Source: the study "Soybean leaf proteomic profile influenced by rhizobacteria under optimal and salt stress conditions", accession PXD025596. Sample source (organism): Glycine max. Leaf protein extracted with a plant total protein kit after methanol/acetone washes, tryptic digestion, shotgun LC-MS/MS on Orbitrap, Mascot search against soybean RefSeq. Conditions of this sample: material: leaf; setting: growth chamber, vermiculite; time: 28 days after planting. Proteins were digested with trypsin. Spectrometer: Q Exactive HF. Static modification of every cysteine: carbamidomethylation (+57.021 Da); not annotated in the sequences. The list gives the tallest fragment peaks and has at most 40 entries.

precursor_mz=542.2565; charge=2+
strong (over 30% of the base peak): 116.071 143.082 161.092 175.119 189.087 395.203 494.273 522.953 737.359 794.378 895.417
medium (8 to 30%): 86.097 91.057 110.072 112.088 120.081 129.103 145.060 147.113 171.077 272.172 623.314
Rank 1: TSTGNEVGYR (confidence 99%)
Molecular formula: C44H70N14O18 | Mass error: -0.7 ppm | Matched intensity: 69% | Backbone bonds with an ion: 7 of 9
Ions assigned:
112.088,R-NH3 immonium
161.092,a2
171.077,b2-H2O
175.119,y1
189.087,b2
395.203,y3
494.273,y4
623.314,y5
737.359,y6
794.378,y7
895.417,y8